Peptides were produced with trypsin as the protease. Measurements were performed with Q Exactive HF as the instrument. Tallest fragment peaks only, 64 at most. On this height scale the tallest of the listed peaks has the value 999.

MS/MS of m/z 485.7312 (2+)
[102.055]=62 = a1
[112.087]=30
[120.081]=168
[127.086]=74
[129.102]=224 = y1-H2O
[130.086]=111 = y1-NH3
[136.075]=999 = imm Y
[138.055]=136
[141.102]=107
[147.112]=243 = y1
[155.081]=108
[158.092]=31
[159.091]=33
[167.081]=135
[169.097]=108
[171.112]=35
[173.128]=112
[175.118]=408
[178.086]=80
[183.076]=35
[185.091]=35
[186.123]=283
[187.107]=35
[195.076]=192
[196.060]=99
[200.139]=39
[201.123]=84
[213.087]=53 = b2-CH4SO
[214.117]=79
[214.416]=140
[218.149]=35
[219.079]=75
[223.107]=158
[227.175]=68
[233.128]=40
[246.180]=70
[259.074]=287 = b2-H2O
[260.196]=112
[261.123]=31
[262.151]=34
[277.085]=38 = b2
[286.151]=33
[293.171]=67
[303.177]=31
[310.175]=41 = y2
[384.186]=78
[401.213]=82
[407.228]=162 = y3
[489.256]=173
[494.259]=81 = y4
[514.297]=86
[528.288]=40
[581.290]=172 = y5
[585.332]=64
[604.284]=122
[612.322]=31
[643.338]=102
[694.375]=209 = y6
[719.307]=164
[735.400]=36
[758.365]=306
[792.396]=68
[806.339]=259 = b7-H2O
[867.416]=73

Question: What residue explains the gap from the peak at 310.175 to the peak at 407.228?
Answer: The gap equals 97.053 and corresponds to proline (P), which has a residue mass of 97.053.

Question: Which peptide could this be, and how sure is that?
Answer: EM[+15.9949]LSSPYK - high, 99%

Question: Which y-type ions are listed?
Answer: y1, y2, y3, y4, y5 and y6.

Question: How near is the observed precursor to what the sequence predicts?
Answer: The deviation from the calculated m/z of 485.7311 is +0.1 ppm.